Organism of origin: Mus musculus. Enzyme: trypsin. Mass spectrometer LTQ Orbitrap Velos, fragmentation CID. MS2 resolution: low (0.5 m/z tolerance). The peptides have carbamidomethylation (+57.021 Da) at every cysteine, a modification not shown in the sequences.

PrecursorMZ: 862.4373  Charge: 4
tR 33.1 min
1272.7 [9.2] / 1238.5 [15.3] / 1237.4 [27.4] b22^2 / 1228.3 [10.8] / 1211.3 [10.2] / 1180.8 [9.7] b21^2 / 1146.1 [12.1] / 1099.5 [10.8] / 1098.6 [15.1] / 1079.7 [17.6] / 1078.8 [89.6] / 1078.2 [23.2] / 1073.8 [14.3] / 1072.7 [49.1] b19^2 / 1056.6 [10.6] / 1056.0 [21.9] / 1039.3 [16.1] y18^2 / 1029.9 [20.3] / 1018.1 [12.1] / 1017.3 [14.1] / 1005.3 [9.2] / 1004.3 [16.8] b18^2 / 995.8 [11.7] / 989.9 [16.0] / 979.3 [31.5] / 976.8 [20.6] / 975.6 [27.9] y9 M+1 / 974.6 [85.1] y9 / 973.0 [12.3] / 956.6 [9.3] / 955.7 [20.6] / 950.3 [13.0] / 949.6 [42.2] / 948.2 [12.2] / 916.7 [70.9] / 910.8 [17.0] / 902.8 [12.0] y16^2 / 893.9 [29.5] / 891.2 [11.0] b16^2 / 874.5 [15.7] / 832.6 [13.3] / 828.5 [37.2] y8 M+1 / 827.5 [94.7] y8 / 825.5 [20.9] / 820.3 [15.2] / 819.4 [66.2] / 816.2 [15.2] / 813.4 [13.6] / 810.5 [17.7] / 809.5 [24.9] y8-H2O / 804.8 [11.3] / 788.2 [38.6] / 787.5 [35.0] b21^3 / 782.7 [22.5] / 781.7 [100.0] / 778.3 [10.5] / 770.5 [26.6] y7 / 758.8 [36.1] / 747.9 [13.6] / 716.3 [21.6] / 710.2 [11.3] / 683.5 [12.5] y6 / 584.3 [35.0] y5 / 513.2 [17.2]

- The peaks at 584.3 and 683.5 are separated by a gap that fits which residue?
  Peak-to-peak difference 99.2; matches valine (V), residue mass 99.1.

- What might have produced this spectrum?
  TIFTGHTAVVEDVSWHLLHESLFGSVADDQK(+8.01)
ID confidence: 0.99

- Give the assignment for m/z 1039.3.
  m/z 1039.3 corresponds to y18^2, i.e. the last 18 residues (SWHLLHESLFGSVADDQK), charge 2+.

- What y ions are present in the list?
  y5, y6, y7, y8, y9, y16 and y18.